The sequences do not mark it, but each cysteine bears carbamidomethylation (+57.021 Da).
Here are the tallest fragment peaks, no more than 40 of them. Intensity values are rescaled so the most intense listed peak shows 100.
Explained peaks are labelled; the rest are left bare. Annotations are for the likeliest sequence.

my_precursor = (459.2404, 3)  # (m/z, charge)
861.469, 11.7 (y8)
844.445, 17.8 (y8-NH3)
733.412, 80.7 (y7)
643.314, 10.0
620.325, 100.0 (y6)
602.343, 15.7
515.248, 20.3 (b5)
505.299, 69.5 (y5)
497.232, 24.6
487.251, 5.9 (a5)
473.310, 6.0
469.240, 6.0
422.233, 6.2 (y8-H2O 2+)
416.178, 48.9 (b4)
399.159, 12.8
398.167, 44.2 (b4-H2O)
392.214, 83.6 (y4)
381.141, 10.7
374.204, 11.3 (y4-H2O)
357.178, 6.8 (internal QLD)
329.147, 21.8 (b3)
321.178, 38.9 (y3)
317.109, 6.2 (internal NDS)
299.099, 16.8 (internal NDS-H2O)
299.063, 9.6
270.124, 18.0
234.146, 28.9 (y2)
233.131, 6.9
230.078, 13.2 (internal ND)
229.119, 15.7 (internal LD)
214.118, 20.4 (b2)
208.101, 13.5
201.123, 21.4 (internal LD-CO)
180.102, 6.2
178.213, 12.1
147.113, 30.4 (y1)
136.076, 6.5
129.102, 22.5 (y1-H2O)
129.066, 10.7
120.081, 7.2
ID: VNDSVQLDIASSK, probability 99%
Elemental formula: C57H98N16O23
Calculated mass: 1374.6991 Da
Precursor mass error: +0.2 ppm
Share of listed intensity explained: 81%
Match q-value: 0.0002
Protein match: 40S ribosomal protein S4 (LOC113495374, A0A7E5VNH5)

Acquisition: The study covers Spodoptera frugiperda and Trichoplusia ni. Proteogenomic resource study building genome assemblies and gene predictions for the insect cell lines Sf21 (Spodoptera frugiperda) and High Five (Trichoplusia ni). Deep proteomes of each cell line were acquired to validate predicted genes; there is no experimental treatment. Sample details: strain: High Five; material: cells; extract: tryptic peptides, high pH reversed-phase prefractionated; method: MaxQuant Andromeda peak list, HCD FTMS. Proteins were proteolysed with trypsin. Charge deconvolution was applied to those fragments whose charge was readable.